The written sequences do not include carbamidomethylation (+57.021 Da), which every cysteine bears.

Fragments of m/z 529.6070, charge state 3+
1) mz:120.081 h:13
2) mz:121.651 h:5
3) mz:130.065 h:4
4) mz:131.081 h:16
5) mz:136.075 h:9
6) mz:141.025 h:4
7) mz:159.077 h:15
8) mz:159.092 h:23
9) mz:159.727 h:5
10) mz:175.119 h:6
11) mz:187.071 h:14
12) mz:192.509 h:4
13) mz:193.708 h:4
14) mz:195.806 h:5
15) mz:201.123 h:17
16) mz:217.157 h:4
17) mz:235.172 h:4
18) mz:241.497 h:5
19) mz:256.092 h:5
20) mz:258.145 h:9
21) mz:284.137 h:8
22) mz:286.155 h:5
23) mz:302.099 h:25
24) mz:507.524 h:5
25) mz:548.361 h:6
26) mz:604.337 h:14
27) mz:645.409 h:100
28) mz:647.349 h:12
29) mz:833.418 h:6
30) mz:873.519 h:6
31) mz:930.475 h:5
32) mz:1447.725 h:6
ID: SAVVWNPWVDK[Carbamyl]SR
How sure: highly likely
Precursor error: -0.6 ppm | Intensity explained: 25% | Bonds covered: 6 of 12 | Precursor neutral mass: 1585.799 Da
Ions assigned: 175.119 is y1 | 647.349 is y5 | 833.418 is y6 | 930.475 is y7 | 159.077 is b2 | 258.145 is b3 | 131.081 is a2 | 159.092 is imm(W)

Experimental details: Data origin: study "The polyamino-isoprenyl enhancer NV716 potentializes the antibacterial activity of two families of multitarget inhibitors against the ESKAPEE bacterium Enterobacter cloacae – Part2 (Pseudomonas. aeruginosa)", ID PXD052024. Taxon: Pseudomonas aeruginosa BWHPSA046. Sample conditions: strain: PAO1; material: total cell lysate; extract: streptavidin enrichment of desthiobiotin-clicked proteins. Enzyme: trypsin. Source instrument: Q Exactive Plus. Multiply charged fragments may be listed at their singly charged m/z, since the data were charge-deconvoluted.